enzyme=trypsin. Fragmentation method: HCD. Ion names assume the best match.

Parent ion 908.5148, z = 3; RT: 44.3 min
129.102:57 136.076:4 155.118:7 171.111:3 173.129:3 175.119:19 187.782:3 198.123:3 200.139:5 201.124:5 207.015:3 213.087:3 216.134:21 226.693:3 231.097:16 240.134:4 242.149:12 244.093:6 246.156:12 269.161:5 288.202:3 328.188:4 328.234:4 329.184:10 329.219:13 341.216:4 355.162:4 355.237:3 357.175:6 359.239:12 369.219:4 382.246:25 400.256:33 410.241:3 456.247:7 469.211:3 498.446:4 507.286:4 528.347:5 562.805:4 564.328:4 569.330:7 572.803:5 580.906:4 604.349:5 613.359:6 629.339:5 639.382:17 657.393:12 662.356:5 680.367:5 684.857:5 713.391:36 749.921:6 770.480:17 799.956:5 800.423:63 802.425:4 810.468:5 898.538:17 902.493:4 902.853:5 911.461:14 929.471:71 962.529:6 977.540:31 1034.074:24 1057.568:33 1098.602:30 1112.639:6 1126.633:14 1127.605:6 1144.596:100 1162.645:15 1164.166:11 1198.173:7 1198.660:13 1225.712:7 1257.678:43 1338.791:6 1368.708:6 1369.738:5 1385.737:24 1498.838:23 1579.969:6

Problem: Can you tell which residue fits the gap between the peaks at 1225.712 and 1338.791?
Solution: The gap comes to 113.079. The residue that fits is leucine or isoleucine (L/I), residue mass 113.084.

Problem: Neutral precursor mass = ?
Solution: It is 2722.523 Da, since (m/z − 1.00728) × 3 gives that value.

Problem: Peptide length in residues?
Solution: It has 25 residues.

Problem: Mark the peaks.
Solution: 171.111 is internal-IG, 173.129 is a2, 175.119 is y1, 198.123 is internal-SK-H2O, 200.139 is internal-KA, 201.124 is b2, 216.134 is internal-SK, 242.149 is internal-LQ, 244.093 is internal-GAD, 246.156 is y2, 328.188 is internal-DLV, 328.234 is internal-KAK, 329.184 is internal-AKE, 329.219 is b3, 341.216 is internal-VLQ, 355.162 is internal-PQE, 355.237 is internal-LQI, 357.175 is internal-IGAD, 359.239 is y3, 382.246 is b4-H2O, 400.256 is b4, 507.286 is b10²⁺, 528.347 is b5, 572.803 is y10²⁺, 604.349 is b12-H2O²⁺, 613.359 is b12²⁺, 629.339 is y11²⁺, 639.382 is b6-H2O, 657.393 is b6, 684.857 is y12-NH3²⁺, 713.391 is y6, 749.921 is y13²⁺, 770.480 is b7, 800.423 is y7, 810.468 is b8-NH3, 898.538 is b9, 902.853 is parent-NH3³⁺, 911.461 is y8-H2O, 929.471 is y8, 977.540 is y18²⁺, 1034.074 is y19²⁺, 1057.568 is y9, 1098.602 is y20²⁺, 1126.633 is b11, 1144.596 is y10, 1162.645 is y21²⁺, 1198.173 is y22²⁺, 1225.712 is b12, 1257.678 is y11, 1338.791 is b13, 1368.708 is y12-NH3, 1385.737 is y12, 1498.838 is y13, 1579.969 is b15

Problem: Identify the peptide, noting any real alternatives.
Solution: LSKAKEIGADLVLQISKESPQEIAR
Confidence in the match: firm